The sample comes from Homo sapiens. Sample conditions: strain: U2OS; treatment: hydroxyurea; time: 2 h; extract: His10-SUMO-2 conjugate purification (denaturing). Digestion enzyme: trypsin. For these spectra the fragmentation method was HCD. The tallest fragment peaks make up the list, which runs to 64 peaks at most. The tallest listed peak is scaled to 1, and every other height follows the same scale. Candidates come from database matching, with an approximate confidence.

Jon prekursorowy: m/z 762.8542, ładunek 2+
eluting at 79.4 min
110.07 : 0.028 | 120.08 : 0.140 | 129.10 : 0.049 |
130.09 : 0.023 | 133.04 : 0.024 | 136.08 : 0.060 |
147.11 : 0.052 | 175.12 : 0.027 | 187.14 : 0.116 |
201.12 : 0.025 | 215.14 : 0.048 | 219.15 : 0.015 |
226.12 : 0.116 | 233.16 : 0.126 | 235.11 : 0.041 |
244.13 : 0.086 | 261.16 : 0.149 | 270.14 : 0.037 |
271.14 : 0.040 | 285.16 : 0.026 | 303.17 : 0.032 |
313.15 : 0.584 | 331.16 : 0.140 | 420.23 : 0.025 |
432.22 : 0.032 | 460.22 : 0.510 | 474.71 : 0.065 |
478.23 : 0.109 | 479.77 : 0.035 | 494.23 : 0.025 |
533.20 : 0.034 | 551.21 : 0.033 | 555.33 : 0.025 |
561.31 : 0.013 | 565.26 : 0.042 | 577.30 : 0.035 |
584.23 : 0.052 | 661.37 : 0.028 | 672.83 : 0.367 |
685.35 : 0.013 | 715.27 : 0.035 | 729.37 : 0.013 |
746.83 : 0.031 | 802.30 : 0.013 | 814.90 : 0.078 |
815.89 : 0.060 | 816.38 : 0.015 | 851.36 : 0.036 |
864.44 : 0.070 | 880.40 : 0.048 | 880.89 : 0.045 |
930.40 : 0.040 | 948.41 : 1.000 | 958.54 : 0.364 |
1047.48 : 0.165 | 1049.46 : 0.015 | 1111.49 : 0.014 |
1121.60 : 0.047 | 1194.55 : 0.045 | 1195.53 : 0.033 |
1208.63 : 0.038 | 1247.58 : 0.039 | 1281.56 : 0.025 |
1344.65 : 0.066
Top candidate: [+43.0058]-SLSFVPGNDAEMSK - high, 99%
Modified residues: carbamylation on the N-terminus; Calculated monoisotopic mass: 1523.6926 Da; Intensity explained: 59%; Backbone bonds with an ion: 8 of 13; Source protein: AT-rich interactive domain-containing protein 1B (ARID1B, Q8NFD5); Position in protein: 2024-2037; Protein's organism: Homo sapiens
Interpreted peaks:
- 147.11: y1
- 494.23: y4
- 565.26: y5
- 851.36: y8
- 948.41: y9
- 474.71: y9^2
- 1047.48: y10
- 1194.55: y11
- 244.13: b2
- 331.16: b3
- 478.23: b4
- 577.30: b5
- 129.10: y1-H2O
- 130.09: y1-NH3
- 930.40: y9-H2O
- 226.12: b2-H2O
- 313.15: b3-H2O
- 460.22: b4-H2O
- 303.17: a3
- 201.12: int LS
- 235.11: int SF
- 584.23: int PGNDAE
- 120.08: F immonium